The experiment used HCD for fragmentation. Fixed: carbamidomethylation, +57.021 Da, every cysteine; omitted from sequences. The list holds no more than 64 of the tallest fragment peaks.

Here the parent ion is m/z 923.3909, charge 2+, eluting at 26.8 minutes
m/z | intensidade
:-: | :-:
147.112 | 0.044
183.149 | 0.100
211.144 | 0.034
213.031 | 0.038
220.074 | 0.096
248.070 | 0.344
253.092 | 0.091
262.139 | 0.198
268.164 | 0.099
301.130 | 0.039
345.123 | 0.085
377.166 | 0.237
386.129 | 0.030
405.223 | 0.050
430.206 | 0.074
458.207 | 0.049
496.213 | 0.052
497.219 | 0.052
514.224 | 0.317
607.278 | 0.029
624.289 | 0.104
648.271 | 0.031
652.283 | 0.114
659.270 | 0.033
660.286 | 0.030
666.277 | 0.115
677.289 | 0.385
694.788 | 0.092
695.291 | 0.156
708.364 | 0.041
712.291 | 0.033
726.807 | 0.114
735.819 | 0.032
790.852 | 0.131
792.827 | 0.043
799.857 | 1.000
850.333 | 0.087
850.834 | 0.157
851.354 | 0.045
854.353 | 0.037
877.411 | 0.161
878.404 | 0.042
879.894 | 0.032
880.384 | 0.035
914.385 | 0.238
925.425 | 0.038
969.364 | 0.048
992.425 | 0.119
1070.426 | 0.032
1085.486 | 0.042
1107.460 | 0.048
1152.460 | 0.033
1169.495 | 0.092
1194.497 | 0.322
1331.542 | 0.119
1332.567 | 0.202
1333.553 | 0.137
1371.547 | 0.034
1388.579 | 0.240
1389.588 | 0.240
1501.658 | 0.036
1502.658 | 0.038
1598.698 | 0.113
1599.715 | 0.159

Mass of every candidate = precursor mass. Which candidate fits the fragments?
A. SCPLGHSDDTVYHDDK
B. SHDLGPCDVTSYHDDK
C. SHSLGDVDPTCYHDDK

SCPLGHSDDTVYHDDK (A).

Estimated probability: 0.99
Identified fragments: 147.11 = y1, 262.14 = y2, 377.17 = y3, 514.22 = y4, 677.29 = y5, 877.41 = y7, 992.43 = y8, 1107.46 = y9, 1194.50 = y10, 1331.54 = y11, 666.28 = y11++, 1388.58 = y12, 694.79 = y12++, 1501.66 = y13, 1598.70 = y14, 799.86 = y14++, 248.07 = b2, 345.12 = b3, 458.21 = b4, 652.28 = b6, 854.35 = b8, 969.36 = b9, 1070.43 = b10, 1169.50 = b11, 1332.57 = b12, 792.83 = b14++, 850.33 = b15++, 496.21 = y4-H2O, 659.27 = y5-H2O, 1371.55 = y12-NH3, 790.85 = y14-H2O++, 497.22 = b5-H2O, 220.07 = a2, 624.29 = a6, 914.39 = p-H2O++, 183.15 = int. PL-CO, 211.14 = int. PL, 253.09 = int. HD, 268.16 = int. PLG, 301.13 = int. YH, 405.22 = int. PLGH, 850.83 = b15++ isotope, 1389.59 = y12 isotope, 1502.66 = y13 isotope, 1599.72 = y14 isotope